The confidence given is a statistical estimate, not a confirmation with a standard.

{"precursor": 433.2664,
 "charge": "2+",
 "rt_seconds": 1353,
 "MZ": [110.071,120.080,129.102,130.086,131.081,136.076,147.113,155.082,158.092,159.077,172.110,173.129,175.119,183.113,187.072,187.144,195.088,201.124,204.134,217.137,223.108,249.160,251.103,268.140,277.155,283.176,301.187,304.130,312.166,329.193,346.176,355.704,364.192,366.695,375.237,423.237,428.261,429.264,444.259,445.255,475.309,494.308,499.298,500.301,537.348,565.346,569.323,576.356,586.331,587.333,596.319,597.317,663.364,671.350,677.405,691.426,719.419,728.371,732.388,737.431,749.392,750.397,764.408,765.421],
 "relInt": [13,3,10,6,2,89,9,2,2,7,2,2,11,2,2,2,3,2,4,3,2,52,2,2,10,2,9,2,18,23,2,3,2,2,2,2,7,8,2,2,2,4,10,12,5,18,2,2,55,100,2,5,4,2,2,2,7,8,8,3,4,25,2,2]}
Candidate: (pyro)-QRILAPGK (prob. 90%)
Modifications: cyclisation to pyroglutamate on the N-terminus
Calculated monoisotopic mass: 864.5181 Da
Explained intensity: 13%
Backbone bonds with an ion: 5 of 7
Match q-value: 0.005
Order not fixed by the main ion series: Q1-R2
Fragment matches:
  565.346 b5
  129.102 y1-H2O
  301.187 y3
  147.113 y1
  719.419 b7
  130.086 y1-NH3
  537.348 a5
  204.134 y2
  494.308 b4
  268.140 b2
  283.176 b5++
  691.426 a7

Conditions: The study's record names Homo sapiens and Mus musculus. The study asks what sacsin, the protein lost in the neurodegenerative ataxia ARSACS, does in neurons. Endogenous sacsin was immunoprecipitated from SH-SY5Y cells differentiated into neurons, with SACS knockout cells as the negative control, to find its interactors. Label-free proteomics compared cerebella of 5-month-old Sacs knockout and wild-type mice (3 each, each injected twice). Experimental condition: strain: C57BL/6; material: cerebellum; genotype: Sacs knockout; extract: whole tissue lysate (8 M urea); method: Orbitrap Exploris 480. Digest: trypsin. Fragmentation type: HCD.